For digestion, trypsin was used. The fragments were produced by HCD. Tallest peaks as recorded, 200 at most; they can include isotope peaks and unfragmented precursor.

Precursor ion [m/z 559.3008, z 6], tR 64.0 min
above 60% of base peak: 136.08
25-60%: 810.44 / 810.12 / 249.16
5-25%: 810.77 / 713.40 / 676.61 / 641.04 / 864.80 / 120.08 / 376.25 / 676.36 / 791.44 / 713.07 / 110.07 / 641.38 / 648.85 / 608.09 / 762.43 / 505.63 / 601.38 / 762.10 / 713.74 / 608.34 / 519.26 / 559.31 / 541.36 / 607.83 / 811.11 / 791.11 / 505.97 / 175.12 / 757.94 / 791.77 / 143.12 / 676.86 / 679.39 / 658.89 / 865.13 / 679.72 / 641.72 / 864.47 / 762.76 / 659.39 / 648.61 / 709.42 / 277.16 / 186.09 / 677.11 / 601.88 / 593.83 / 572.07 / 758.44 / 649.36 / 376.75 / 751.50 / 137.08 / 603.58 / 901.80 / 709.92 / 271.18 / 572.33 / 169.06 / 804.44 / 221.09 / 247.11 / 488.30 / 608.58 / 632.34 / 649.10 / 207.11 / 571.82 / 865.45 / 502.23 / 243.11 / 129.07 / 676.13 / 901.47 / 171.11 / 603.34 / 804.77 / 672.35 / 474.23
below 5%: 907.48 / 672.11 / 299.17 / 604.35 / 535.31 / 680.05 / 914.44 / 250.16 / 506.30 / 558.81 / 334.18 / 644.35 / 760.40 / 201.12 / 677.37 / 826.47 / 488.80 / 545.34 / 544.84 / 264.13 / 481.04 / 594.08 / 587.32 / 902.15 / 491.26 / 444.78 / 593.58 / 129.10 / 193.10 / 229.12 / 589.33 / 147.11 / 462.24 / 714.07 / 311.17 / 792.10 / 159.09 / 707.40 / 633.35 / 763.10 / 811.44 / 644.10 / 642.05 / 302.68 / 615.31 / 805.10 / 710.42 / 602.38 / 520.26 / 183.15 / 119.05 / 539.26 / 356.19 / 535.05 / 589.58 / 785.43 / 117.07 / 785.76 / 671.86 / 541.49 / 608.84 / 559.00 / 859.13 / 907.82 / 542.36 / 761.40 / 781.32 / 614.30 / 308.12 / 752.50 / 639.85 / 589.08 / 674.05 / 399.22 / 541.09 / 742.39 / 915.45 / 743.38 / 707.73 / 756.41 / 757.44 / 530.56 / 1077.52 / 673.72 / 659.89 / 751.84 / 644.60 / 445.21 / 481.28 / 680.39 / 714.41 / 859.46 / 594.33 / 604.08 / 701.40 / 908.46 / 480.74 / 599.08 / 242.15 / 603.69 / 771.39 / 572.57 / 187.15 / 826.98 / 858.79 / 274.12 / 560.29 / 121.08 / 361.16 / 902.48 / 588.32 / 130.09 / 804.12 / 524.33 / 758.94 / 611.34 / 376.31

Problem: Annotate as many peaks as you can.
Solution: {"175.12": "y1 +R", "541.36": "y4 +PLR", "271.18": "y4²⁺", "751.50": "y6 +PL", "376.25": "y6²⁺", "444.78": "y7²⁺ +H", "488.30": "y8²⁺ +S", "544.84": "y9²⁺ +L", "601.38": "y10²⁺ +L", "658.89": "y11²⁺ +D", "709.42": "y12²⁺ +T", "757.94": "y13²⁺ +P", "505.63": "y13³⁺", "826.47": "y14²⁺ +H", "641.04": "y16³⁺ +LR", "679.39": "y17³⁺ +D", "713.07": "y18³⁺ +T", "762.10": "y19³⁺ +F", "791.11": "y20³⁺ +S", "810.12": "y21³⁺ +G", "864.47": "y22³⁺ +Y", "277.16": "b2 +YL", "334.18": "b3 +G", "462.24": "b4 +Q", "519.26": "b5 +G", "632.34": "b6 +L", "760.40": "b7 +Q", "524.33": "y4-NH3", "445.21": "b4-NH3", "502.23": "b5-NH3", "615.31": "b6-NH3", "742.39": "b7-H2O", "743.38": "b7-NH3", "249.16": "a2", "491.26": "a5", "604.35": "a6", "559.31": "prec⁶⁺", "143.12": "LG-CO internal", "171.11": "LG internal", "186.09": "GQ internal", "193.10": "YG-CO internal", "201.12": "LS internal", "221.09": "YG internal", "229.12": "DL internal", "242.15": "LQ internal", "243.11": "GQG internal", "299.17": "LGQ internal", "308.12": "YGS internal", "356.19": "LGQG internal", "110.07": "immonium H", "120.08": "immonium F", "136.08": "immonium Y", "121.08": "immonium F iso1", "137.08": "immonium Y iso1", "250.16": "a2 iso1", "376.75": "y6²⁺ iso1", "488.80": "y8²⁺ iso1", "505.97": "y13³⁺ iso1", "506.30": "y13³⁺ iso2", "520.26": "b5 iso1", "542.36": "y4 iso1", "545.34": "y9²⁺ iso1", "601.88": "y10²⁺ iso1", "602.38": "y10²⁺ iso2", "633.35": "b6 iso1", "641.38": "y16³⁺ iso1", "641.72": "y16³⁺ iso2", "642.05": "y16³⁺ iso3", "659.39": "y11²⁺ iso1", "659.89": "y11²⁺ iso2", "679.72": "y17³⁺ iso1", "680.05": "y17³⁺ iso2", "680.39": "y17³⁺ iso3", "709.92": "y12²⁺ iso1", "710.42": "y12²⁺ iso2", "713.40": "y18³⁺ iso1", "713.74": "y18³⁺ iso2", "714.07": "y18³⁺ iso3", "752.50": "y6 iso1", "761.40": "b7 iso1", "762.43": "y19³⁺ iso1", "762.76": "y19³⁺ iso2", "763.10": "y19³⁺ iso3", "791.44": "y20³⁺ iso1", "791.77": "y20³⁺ iso2", "792.10": "y20³⁺ iso3", "810.44": "y21³⁺ iso1", "810.77": "y21³⁺ iso2", "811.11": "y21³⁺ iso3", "826.98": "y14²⁺ iso1", "864.80": "y22³⁺ iso1", "865.13": "y22³⁺ iso2"}

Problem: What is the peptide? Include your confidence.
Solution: YLGQGLQYGSFTDLRHPTDLLSHPLPLRR [0.99]